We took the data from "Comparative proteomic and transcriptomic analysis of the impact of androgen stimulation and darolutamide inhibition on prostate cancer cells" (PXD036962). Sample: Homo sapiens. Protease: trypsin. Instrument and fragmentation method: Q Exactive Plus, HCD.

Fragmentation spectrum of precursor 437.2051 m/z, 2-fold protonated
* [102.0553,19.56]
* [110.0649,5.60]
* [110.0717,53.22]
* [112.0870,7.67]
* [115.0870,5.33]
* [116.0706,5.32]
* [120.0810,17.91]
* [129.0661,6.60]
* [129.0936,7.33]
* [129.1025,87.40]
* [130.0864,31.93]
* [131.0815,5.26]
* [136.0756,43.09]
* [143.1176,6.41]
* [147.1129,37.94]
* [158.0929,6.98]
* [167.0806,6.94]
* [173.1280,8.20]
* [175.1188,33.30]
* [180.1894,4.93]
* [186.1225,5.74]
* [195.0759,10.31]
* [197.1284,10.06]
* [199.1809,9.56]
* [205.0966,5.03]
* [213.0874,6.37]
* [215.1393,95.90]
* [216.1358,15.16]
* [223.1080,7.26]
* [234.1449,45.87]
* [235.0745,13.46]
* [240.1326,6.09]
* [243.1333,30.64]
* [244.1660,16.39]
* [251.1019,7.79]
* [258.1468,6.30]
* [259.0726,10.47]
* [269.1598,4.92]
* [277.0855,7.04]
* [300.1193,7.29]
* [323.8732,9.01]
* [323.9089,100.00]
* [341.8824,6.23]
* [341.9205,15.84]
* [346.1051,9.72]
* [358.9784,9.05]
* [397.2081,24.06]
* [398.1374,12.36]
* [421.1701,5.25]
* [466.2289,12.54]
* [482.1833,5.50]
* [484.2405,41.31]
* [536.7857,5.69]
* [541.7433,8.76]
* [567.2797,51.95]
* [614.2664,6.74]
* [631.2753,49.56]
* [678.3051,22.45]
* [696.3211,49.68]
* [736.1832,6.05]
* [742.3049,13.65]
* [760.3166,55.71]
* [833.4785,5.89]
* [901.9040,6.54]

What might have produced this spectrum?
LEM(+15.99)SYSK [0.99]

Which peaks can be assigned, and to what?
| m/z | ion |
|---|---|
| 102.0553 | imm. E |
| 129.1025 | y(1)-H2O |
| 130.0864 | y(1)-NH3 |
| 136.0756 | imm. Y |
| 147.1129 | y(1) |
| 215.1393 | a(2) |
| 216.1358 | y(2)-H2O |
| 234.1449 | y(2) |
| 243.1333 | b(2) |
| 397.2081 | y(3) |
| 398.1374 | int M(+15.99)SY |
| 466.2289 | y(4)-H2O |
| 484.2405 | y(4) |
| 567.2797 | y(5)-CH4SO |
| 631.2753 | y(5) |
| 696.3211 | y(6)-CH4SO |
| 742.3049 | y(6)-H2O |
| 760.3166 | y(6) |

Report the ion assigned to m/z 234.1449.
Ion: y(2). m/z: 234.1449. Corresponds to the last 2 residues (SK), charge 1+.

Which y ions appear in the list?
y1, y2, y3, y4, y5 and y6.

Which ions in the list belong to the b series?
b2.